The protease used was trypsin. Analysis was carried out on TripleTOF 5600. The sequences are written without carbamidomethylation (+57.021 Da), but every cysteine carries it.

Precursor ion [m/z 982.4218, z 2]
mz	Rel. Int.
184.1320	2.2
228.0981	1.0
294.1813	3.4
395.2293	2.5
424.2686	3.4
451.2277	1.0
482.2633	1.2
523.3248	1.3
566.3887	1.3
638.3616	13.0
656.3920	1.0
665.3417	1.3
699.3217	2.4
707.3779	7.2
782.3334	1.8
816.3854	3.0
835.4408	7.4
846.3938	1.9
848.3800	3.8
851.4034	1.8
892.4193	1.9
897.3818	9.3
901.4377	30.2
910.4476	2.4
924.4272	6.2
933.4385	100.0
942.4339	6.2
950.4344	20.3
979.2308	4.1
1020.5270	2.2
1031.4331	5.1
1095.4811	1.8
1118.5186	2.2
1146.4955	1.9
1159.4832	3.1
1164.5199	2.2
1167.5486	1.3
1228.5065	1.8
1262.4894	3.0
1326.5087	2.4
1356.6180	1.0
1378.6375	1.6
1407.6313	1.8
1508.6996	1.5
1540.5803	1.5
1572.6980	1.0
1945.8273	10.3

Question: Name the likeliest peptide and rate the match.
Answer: AVPRVDS(+79.97)QGQM(+15.99)CGSTFK [secure]

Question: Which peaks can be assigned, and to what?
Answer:
294.1813,y2
395.2293,y3
424.2686,b4
482.2633,y4
523.3248,b5
638.3616,b6
699.3217,y6
707.3779,b7-H3PO4
835.4408,b8-H3PO4
848.3800,y15-H3PO4++
897.3818,y15++
933.4385,p-H3PO4++
950.4344,p-CH4SO++
1020.5270,b10-H3PO4
1031.4331,y9
1118.5186,b10
1159.4832,y10
1167.5486,b11-H3PO4
1228.5065,y11-H3PO4
1262.4894,y11-CH4SO
1326.5087,y11
1540.5803,y13
1572.6980,b15-H3PO4

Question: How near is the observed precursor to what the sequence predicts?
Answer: Theoretical m/z = 982.4237, thus error = -2.0 ppm.

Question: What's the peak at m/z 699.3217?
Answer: m/z 699.3217 corresponds to y6, i.e. the last 6 residues (CGSTFK), charge 1+.

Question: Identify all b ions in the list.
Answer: b4, b5, b6 and b10.